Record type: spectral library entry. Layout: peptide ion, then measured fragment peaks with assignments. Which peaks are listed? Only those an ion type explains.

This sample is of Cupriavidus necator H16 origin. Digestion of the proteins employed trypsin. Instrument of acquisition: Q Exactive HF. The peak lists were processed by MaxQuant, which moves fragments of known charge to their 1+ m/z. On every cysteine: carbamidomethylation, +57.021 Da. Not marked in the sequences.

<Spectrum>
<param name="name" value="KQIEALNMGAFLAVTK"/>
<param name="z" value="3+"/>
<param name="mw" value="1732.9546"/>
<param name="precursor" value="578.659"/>
<x>101.0715 102.0555 104.0534 120.0811 129.0659 129.1025 130.0867 143.1183 147.1133 157.1339 171.1133 185.1294 189.0684 191.1180 201.0882 201.1231 215.1397 218.0969 219.1139 225.1241 228.1352 230.1501 233.1654 240.1353 242.1499 243.1350 246.0919 248.1611 261.1610 276.1356 284.1961 314.1732 332.1973 347.2305 370.2472 403.2328 418.2660 460.2551 499.2874 531.3499 570.3254 678.4189 683.4100 749.4614 780.4223 797.4533 806.4788 937.5273 968.4845 1039.5333</x>
<i>11 5 89 100 8 50 12 7 28 9 5 5 5 11 6 6 20 6 8 7 9 8 18 7 7 6 9 47 14 12 5 7 21 18 7 8 31 15 5 28 33 28 21 9 17 27 48 6 6 6</i>
<label>"Imm-Q" "Imm-E" "Imm-M" "b2-H2O++" "internal-GA" "y1-H2O" "y1-NH3" "internal-AV-CO" "y1" "internal-AL-CO" "internal-AV" "internal-AL" "internal-MG" "internal-AF-CO" "internal-EA" "y4-NH3++" "internal-IE-CO" "internal-NM-CO" "internal-AF" "internal-IE-H2O" "internal-LN" "y2-H2O" "internal-FL-CO" "b2-NH3" "internal-QI" "internal-IE" "internal-NM" "y2" "internal-FL" "internal-GAF" "internal-LAV" "internal-IEA" "internal-AFL" "y3" "b3" "internal-AFLA" "y4" "y9-H2O++" "b4" "y5" "b5" "y6" "b6" "y7" "b7-NH3" "b7" "y8" "y9" "b9-NH3" "b10-NH3"</label>
</Spectrum>
Assignment confidence: high, 99%

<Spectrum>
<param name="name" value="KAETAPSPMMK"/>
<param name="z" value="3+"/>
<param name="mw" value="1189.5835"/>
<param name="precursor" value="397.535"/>
<x>102.0555 104.0533 129.1024 130.0862 147.1129 182.1280 200.1397 278.1541 311.1736 412.2190 430.2301 501.2676 506.2469</x>
<i>12 41 100 22 36 6 12 22 7 18 8 20 22</i>
<label>"Imm-E" "Imm-M" "y1-H2O" "y1-NH3" "y1" "b2-H2O" "b2" "y2" "b3-H2O" "b4-H2O" "b4" "b5" "y4"</label>
</Spectrum>
Assignment confidence: high, 99%

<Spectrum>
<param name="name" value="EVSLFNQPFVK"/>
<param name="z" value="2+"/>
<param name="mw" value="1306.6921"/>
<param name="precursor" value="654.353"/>
<x>101.0714 102.0554 120.0811 129.1024 130.0862 147.1129 187.1073 201.1236 211.1075 217.1336 228.1724 229.1189 243.1098 245.1294 246.1816 262.1190 298.1398 316.1505 344.1957 390.1764 411.2248 490.3022 601.3405 618.3622 715.3767 732.4001 879.4755 992.5593 1079.5861</x>
<i>4 11 36 7 13 20 3 100 13 4 2 18 7 15 12 5 22 6 10 4 5 47 6 3 2 11 26 4 16</i>
<label>"Imm-Q" "a1" "Imm-F" "y1-H2O" "y1-NH3" "y1" "internal-VS" "a2" "b2-H2O" "internal-PF-CO" "y2-H2O" "b2" "internal-NQ" "internal-PF" "y2" "internal-FN" "b3-H2O" "b3" "internal-PFV" "internal-FNQ" "b4-H2O" "y4" "y5-NH3" "y5" "y6-NH3" "y6" "y7" "y8" "y9"</label>
</Spectrum>
Assignment confidence: high, 99%

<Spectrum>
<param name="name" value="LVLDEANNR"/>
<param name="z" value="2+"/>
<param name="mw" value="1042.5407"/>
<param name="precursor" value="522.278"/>
<x>102.0555 158.0921 175.1198 185.1651 201.1232 213.1602 229.1182 245.0756 474.2430 585.2736 603.2847 718.3130 814.3641 831.3965</x>
<i>5 3 13 100 5 36 4 3 10 2 24 27 4 54</i>
<label>"Imm-E" "y1-NH3" "y1" "a2" "internal-LD-CO" "b2" "internal-LD" "internal-DE" "y4" "y5-H2O" "y5" "y6" "y7-NH3" "y7"</label>
</Spectrum>
Assignment confidence: high, 99%

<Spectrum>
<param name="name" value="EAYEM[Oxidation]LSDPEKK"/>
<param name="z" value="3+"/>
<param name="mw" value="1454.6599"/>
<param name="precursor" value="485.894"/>
<x>102.0556 129.1025 130.0866 136.0758 147.1130 173.0926 183.0767 199.1076 213.0872 227.1031 233.1320 259.0757 261.1277 265.1187 275.2079 277.0848 293.1140 355.1984 404.2542 422.1386 440.1477 475.1797 493.1934 501.3035 616.3298 703.3646 816.4467</x>
<i>10 29 8 100 11 8 8 4 4 8 4 9 3 6 15 4 5 4 3 2 3 2 2 25 3 7 3</i>
<label>"a1" "y1-H2O" "y1-NH3" "Imm-Y" "y1" "a2" "b2-H2O" "internal-PE-CO" "internal-DP" "internal-PE" "internal-M[Oxidation]L-CO" "internal-EM[Oxidation]-H2O" "internal-M[Oxidation]L" "internal-YE-CO" "y2" "internal-EM[Oxidation]" "internal-YE" "internal-PEK" "y3" "internal-YEM[Oxidation]-H2O" "internal-YEM[Oxidation]" "b4-H2O" "b4" "y4" "y5" "y6" "y7"</label>
</Spectrum>
Assignment confidence: high, 99%

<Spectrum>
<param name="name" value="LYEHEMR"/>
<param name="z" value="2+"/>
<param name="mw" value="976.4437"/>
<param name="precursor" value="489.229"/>
<x>110.0717 136.0758 175.1192 249.0979 249.1600 267.1093 277.1548 306.1591 435.2029 572.2617 701.2997 864.3598</x>
<i>24 100 20 9 34 11 6 22 7 24 24 9</i>
<label>"Imm-H" "Imm-Y" "y1" "internal-EH-H2O" "a2" "internal-EH" "b2" "y2" "y3" "y4" "y5" "y6"</label>
</Spectrum>
Assignment confidence: high, 99%